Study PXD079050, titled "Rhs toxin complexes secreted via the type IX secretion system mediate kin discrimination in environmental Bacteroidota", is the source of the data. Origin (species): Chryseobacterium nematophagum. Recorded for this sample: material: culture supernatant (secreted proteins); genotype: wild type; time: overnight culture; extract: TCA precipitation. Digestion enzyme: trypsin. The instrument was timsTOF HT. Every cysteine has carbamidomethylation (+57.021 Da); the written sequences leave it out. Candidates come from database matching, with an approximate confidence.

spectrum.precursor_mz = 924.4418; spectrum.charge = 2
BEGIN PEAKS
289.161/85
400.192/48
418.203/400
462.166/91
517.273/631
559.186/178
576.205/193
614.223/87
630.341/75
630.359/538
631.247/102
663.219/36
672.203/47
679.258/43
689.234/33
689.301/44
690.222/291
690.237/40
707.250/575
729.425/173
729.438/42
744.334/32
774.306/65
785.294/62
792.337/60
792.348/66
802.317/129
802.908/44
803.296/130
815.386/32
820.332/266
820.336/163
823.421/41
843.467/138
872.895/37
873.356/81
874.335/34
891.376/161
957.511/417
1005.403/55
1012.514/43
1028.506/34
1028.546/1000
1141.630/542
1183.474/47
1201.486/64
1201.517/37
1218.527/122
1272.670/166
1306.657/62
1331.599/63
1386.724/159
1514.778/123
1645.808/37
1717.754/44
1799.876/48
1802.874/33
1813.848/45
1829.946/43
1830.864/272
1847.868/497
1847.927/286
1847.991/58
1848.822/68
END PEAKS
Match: SDMQNMIANNVIVENR
Match probability: 99%
Mass error: +1.3 ppm
Intensity explained: 78%
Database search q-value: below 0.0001
Observed mass: 1846.869 Da
Order not shown by the fragments: S1-D2, N15-R16
Fragment annotation: {"1028.546": "y9", "517.273": "y4", "707.250": "b6", "1141.630": "y10", "630.359": "y5", "1847.868": "parent", "957.511": "y8", "418.203": "y3", "690.222": "b6-NH3", "820.332": "b7", "576.205": "b5", "559.186": "b5-NH3", "729.425": "y6", "1272.670": "y11", "891.376": "b8", "1386.724": "y12", "843.467": "y7", "803.296": "b7-NH3", "802.317": "b7-H2O", "1514.778": "y13", "1218.527": "b11", "462.166": "b4", "289.161": "y2", "873.356": "b8-H2O", "1201.486": "b11-NH3", "1331.599": "b12", "792.337": "a7", "1005.403": "b9", "400.192": "y3-H2O", "679.258": "a6", "823.421": "y14(2+)", "1645.808": "y14", "874.335": "b8-NH3", "689.234": "b6-H2O"}